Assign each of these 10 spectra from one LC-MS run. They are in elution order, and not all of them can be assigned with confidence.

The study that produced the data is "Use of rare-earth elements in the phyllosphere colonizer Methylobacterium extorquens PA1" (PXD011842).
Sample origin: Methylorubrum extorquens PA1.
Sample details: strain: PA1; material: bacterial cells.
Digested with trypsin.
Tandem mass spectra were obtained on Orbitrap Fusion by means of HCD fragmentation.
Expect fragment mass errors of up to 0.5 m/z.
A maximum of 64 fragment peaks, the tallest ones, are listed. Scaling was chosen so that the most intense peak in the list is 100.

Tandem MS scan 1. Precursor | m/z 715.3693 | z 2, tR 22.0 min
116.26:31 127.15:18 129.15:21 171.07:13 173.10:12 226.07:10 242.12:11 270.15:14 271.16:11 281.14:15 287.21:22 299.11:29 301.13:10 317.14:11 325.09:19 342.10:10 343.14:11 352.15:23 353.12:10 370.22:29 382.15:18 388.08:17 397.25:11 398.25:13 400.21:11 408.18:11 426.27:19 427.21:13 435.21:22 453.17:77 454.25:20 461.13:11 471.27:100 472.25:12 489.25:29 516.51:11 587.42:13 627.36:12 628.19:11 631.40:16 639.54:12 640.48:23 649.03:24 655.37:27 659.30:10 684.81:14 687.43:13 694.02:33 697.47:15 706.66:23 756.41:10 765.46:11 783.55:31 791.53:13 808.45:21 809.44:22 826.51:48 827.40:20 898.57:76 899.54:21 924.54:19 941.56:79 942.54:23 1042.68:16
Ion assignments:
116.26,y1
129.15,b2
270.15,y2-NH3
287.21,y2
299.11,b4-H2O
317.14,b4
370.22,b5-H2O
388.08,b5
398.25,y3-NH3
471.27,b6-H2O or y9^2
489.25,b6
516.51,y4
627.36,y5-H2O
706.66,precursor-H2O^2
756.41,y7-NH3
924.54,y9-NH3
941.56,y9
942.54,y9 iso1
1042.68,y10
ID: AGSTATPAAGETKK(carb)P
Confidence: 0.60
Next best: AGSTATPAAGETK(carb)KP - 0.25

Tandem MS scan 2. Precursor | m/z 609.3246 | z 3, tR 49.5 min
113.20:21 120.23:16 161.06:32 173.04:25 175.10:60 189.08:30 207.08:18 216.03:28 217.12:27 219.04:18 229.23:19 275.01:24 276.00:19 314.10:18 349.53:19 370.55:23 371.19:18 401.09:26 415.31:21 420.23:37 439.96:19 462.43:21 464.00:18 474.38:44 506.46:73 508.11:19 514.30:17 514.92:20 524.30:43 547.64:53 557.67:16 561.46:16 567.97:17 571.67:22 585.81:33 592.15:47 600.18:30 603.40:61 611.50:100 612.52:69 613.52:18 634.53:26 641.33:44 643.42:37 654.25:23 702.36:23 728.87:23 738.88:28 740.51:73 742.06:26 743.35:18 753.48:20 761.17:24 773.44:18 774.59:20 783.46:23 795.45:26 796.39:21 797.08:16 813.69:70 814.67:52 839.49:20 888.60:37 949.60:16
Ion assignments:
120.23,y1
415.31,b3
420.23,b7^2
474.38,y4
603.40,y5
641.33,b5
702.36,y6
740.51,b6
773.44,y7
839.49,b7
888.60,y8
ID: K(carb)KDPEVVVDAVETRPT
Confidence: 0.45
Next best: (carb)-KKDPEVVVDAVETRPT - 0.25; KK(carb)DPEVVVDAVETRPT - 0.15
Species: Methylorubrum extorquens

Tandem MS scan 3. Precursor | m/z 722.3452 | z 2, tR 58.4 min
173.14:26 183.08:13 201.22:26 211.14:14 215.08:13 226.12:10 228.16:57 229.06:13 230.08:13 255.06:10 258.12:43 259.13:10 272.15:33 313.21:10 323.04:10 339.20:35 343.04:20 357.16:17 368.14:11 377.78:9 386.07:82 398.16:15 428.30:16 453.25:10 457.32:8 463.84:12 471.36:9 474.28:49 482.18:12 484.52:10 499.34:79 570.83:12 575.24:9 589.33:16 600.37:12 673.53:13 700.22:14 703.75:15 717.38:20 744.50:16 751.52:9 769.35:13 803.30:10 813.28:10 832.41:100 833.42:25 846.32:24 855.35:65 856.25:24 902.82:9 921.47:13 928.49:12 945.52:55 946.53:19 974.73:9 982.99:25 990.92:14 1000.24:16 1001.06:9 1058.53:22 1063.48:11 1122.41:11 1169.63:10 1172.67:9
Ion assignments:
258.12,b2
272.15,y2-NH3
368.14,b3-H2O
386.07,b3
471.36,a4
474.28,y4
482.18,b4-NH3
499.34,b4
589.33,y5
717.38,y6
832.41,y7
833.42,y7 iso1
855.35,b7
856.25,b7 iso1
928.49,y8-NH3
945.52,y8
946.53,y8 iso1
1058.53,y9
1169.63,y10-NH3
ID: (carb)-DVQLIDQDGQNR
Confidence: 0.80
Next best: other - 0.20

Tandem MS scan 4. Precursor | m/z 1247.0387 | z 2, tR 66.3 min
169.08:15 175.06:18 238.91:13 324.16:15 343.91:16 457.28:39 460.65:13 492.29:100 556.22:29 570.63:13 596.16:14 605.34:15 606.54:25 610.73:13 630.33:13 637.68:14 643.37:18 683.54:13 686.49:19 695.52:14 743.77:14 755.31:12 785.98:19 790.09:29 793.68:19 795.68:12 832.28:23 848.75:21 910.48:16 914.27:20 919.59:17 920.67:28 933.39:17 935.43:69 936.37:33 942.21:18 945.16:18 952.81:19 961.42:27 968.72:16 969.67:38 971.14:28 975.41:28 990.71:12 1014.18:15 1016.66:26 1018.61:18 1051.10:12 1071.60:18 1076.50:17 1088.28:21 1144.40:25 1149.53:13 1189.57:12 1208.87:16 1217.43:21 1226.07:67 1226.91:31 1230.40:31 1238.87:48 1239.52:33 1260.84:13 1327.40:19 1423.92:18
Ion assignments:
175.06,y1
457.28,b4
492.29,y4
556.22,b5
605.34,y5
630.33,y11^2
968.72,y8
969.67,y17^2
1217.43,b11-NH3
1238.87,precursor-NH3^2
ID: (carb)-GQNNVQGSC(cam)DMGSFPHELPGYR
Confidence: 0.35
Next best: other - 0.65

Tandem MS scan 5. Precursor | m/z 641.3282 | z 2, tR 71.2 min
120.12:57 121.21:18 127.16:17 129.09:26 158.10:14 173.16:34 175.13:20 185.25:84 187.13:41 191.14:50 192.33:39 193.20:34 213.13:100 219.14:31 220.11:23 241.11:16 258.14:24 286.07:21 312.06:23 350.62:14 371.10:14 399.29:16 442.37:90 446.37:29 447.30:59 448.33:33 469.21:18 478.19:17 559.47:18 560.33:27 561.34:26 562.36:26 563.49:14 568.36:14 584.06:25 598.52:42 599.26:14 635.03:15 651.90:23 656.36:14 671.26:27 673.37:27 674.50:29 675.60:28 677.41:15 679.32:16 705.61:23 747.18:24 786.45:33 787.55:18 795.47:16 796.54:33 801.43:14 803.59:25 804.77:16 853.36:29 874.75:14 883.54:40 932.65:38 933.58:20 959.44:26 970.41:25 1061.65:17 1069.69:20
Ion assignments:
120.12,imm F
158.10,y1-NH3
175.13,y1
185.25,a2
213.13,b2
312.06,b3
399.29,b4
442.37,y7^2
469.21,y3
478.19,b5-H2O
671.26,y5
786.45,y6
787.55,y6 iso1
795.47,b8-H2O
883.54,y7
970.41,y8
1069.69,y9
ID: LVVSPN(deam)SDFFR
Confidence: 0.98
Formula: C59H88N14O18 | Theoretical neutral mass: 1280.6401 Da | Precursor error: +1.4 ppm | Residues whose order the peaks leave open: L1-V2, S7-D8

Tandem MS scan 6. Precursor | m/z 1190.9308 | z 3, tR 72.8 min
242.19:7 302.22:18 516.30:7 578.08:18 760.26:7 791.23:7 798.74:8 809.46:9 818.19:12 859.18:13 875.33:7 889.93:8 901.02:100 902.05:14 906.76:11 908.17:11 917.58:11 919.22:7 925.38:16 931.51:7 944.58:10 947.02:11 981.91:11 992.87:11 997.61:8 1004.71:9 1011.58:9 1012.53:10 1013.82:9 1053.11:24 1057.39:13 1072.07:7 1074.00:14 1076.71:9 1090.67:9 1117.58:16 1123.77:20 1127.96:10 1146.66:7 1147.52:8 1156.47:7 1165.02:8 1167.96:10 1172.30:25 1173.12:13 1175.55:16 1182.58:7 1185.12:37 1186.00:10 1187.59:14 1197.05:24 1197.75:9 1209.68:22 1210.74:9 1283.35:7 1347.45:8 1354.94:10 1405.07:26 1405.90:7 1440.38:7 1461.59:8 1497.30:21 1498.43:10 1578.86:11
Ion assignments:
242.19,y2-H2O
302.22,b3
809.46,y7-H2O
997.61,y17^2
1053.11,y28^3
1057.39,b19^2
1090.67,y29^3
1185.12,precursor-H2O^3
1187.59,b21^2
1197.05,y21^2
1283.35,y23^2
1405.07,y25^2
1461.59,y26^2
1497.30,y27^2
1578.86,y28^2
ID: SDVIYAIDEGDKTGIREIHFIGN(deam)QAYSESTLK
Confidence: 0.35
Next best: SDVIYAIDEGDKTGIREIHFIGNQ(deam)AYSESTLK - 0.10; other - 0.55

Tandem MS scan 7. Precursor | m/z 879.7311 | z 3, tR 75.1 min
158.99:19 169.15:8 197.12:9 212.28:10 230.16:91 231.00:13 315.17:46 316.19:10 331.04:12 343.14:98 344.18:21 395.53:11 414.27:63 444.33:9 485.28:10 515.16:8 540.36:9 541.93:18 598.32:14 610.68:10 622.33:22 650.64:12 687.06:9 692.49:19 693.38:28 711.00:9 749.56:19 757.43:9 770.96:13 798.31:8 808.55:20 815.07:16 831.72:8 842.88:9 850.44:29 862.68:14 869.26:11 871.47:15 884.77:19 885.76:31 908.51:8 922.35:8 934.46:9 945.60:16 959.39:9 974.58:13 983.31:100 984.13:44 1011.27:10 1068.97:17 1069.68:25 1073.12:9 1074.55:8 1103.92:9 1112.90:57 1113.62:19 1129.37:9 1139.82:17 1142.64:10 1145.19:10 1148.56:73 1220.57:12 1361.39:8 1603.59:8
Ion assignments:
158.99,b1
212.28,b2-H2O
230.16,b2
315.17,a3
343.14,b3
414.27,b4
485.28,y3
540.36,b6-H2O
622.33,y4
692.49,y10^2
749.56,y11^2
808.55,y6
869.26,b9
884.77,y14^2
922.35,b10-H2O
934.46,y15^2
945.60,y7
983.31,y16^2
1068.97,y18^2
1112.90,y19^2
1220.57,y9
ID: (carb)-DALASGDPVAAENYFQHGEHYFR
Confidence: 0.90
Formula: C117H161N33O38 | Theoretical neutral mass: 2636.1680 Da | Precursor error: +1.3 ppm | Residues whose order the peaks leave open: G6-D7, A10-E12, F15-Q16, G18-E19, Y21-R23

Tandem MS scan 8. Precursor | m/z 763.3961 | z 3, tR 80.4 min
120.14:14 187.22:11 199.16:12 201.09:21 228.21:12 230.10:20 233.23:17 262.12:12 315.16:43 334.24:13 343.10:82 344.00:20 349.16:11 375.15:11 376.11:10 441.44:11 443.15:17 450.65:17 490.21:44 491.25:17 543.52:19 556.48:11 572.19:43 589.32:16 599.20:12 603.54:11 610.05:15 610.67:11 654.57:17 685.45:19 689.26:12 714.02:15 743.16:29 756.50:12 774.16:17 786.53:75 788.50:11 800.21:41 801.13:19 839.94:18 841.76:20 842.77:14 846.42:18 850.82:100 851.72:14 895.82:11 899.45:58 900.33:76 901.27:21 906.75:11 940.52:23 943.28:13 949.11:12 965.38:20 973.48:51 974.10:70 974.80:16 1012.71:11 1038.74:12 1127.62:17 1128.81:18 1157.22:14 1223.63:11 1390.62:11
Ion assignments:
120.14,imm F
230.10,b2
315.16,a3
343.10,b3
443.15,y3
490.21,b4
491.25,b4 iso1
572.19,y4
589.32,b5
685.45,y11^2 or y5
714.02,y12^2
786.53,y6
800.21,y14^2
850.82,y15^2
899.45,y7
900.33,y16^2
973.48,y17^2
1127.62,y9
ID: (carb)-ADIFVTATGNKDIITIEHMR
Confidence: 0.85
Next best: other - 0.15
Formula: C99H162N28O32S | Theoretical neutral mass: 2287.1631 Da | Precursor error: +1.5 ppm | Species: Methylorubrum extorquens | Residues whose order the peaks leave open: A1-D2, A7-T8, G9-K11, D12-I13, T15-I16, H18-R20

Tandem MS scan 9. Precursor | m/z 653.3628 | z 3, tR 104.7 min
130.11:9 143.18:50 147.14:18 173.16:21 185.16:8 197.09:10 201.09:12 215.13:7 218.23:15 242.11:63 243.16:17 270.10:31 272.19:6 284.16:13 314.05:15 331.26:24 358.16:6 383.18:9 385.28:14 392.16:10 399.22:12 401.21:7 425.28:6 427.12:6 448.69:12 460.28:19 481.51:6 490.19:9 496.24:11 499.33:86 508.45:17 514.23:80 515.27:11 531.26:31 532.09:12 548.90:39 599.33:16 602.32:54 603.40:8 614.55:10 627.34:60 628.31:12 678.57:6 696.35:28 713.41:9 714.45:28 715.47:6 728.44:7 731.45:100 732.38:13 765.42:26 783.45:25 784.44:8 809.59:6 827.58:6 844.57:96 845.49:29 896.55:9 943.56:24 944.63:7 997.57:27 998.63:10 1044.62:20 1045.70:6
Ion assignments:
130.11,y1-NH3
143.18,a1
147.14,y1
201.09,y2-NH3
218.23,y2
242.11,a2
270.10,b2
331.26,y3
399.22,b3
401.21,b7^2
460.28,y4
496.24,b4-H2O
499.33,b9-H2O^2
508.45,b9^2
514.23,b4
515.27,b4 iso1
531.26,y5
532.09,y5 iso1
548.90,b10-H2O^2
599.33,a5
602.32,y6
603.40,y6 iso1
614.55,b11^2
627.34,b5
628.31,b5 iso1
696.35,b6-H2O
713.41,y7-H2O
731.45,y7
732.38,y7 iso1
783.45,b7-H2O
784.44,b7-H2O iso1
827.58,y8-NH3
844.57,y8
845.49,y8 iso1
896.55,b8-H2O
943.56,y9
944.63,y9 iso1
997.57,b9-H2O
998.63,b9-H2O iso1
1044.62,y10
1045.70,y10 iso1
ID: (cam)-IVEDLSSLTVLEAAELAK
Confidence: 0.70
Next best: other - 0.30

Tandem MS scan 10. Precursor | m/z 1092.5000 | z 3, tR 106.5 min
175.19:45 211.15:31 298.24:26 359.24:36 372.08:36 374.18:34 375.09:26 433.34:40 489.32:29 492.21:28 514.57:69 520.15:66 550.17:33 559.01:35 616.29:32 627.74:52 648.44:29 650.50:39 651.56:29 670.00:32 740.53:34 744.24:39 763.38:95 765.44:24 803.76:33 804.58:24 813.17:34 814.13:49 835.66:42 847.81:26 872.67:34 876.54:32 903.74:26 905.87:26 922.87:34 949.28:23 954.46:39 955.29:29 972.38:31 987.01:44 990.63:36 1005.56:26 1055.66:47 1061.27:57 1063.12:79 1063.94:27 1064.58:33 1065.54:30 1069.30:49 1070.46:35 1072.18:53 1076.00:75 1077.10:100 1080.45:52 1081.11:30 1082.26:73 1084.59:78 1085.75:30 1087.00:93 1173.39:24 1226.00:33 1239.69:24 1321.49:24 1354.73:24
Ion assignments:
175.19,y1
433.34,y3
492.21,b4-H2O
520.15,y4
627.74,b11^2
648.44,y5
763.38,y6
876.54,y7
954.46,b8
955.29,b8 iso1
1069.30,y18^2
1226.00,y21^2
ID: (carb)-ELHSVTDEANDVSTTSLLEEWIDQSEER
Confidence: 0.30
Next best: other - 0.70